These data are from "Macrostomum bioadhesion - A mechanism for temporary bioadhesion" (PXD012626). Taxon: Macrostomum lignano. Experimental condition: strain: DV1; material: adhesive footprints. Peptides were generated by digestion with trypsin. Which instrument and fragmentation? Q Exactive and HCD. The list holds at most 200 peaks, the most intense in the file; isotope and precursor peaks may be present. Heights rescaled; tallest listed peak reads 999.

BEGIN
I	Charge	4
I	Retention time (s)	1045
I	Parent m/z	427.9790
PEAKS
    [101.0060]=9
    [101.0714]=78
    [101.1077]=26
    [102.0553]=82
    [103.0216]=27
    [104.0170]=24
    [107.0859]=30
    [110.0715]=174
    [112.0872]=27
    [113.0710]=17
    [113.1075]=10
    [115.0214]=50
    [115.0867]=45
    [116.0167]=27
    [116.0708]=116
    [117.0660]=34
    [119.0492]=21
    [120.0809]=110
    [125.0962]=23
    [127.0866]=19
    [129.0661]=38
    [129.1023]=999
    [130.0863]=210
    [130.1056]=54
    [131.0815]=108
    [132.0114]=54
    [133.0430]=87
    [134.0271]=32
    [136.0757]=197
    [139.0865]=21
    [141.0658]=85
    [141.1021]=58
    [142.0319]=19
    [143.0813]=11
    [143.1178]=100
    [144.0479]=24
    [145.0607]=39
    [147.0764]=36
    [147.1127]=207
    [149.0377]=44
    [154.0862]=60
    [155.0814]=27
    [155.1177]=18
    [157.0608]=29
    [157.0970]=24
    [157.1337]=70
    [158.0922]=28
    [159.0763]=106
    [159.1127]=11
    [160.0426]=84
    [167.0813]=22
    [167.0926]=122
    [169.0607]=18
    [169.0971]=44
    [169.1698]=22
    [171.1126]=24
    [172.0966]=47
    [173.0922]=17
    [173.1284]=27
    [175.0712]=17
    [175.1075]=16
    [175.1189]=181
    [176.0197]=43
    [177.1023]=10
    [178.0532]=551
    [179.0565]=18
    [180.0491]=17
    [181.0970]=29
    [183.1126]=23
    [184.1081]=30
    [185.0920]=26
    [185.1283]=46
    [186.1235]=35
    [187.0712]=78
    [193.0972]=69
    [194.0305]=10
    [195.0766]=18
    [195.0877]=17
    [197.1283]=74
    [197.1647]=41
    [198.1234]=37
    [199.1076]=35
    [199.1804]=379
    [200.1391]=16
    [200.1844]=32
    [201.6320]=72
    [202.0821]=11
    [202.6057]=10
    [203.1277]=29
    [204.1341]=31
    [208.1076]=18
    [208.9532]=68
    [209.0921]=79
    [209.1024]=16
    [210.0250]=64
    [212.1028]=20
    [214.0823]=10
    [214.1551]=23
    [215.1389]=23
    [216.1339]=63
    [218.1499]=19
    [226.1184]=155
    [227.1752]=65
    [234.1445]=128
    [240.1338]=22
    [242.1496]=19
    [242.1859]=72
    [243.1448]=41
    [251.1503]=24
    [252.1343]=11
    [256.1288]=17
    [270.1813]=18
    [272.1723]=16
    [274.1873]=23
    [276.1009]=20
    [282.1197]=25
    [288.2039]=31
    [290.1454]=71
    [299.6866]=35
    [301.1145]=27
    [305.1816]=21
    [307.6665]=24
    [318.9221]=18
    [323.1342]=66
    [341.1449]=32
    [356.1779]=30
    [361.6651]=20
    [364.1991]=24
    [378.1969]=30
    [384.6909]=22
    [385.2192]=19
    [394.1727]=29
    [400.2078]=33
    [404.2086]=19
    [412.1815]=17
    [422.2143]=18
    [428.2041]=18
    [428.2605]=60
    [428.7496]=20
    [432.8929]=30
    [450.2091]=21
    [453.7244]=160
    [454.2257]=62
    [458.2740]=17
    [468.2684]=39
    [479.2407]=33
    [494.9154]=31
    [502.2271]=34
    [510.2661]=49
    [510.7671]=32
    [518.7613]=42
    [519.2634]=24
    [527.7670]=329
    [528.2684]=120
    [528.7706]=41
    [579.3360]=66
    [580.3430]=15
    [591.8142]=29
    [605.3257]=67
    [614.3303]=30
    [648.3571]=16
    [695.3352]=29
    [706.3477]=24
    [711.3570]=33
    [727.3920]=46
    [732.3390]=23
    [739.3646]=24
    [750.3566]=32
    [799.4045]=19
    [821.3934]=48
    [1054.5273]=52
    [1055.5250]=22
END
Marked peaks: 147.1127: y1 +K, 234.1445: y2 +S, 305.1816: y3 +A, 605.3257: y7, 799.4045: y8 +H(cam), 400.2078: y8^2+, 479.2407: y10^2+ +SA, 1054.5273: y11 +P, 527.7670: y11^2+, 591.8142: y12^2+ +K, 432.8929: y13^3+ +N, 706.3477: y14^2+ +D, 494.9154: y15^3+ +A, 227.1752: b2 +LI, 129.1023: y1-H2O, 130.0863: y1-NH3, 216.1339: y2-H2O, 518.7613: y11-H2O^2+, 199.1804: a2, 256.1288: internal PSA, 301.1145: internal ADN, 450.2091: internal PSAH(cam), 101.1077: immonium K, 110.0715: immonium H, 130.1056: y1-H2O isotope, 200.1844: a2 isotope, 519.2634: y11-H2O^2+ isotope, 528.2684: y11^2+ isotope, 528.7706: y11^2+ 2nd isotope, 1055.5250: y11 isotope
Possible sequences:
1. LIADNKPSAH(cam)GATAASK, moderate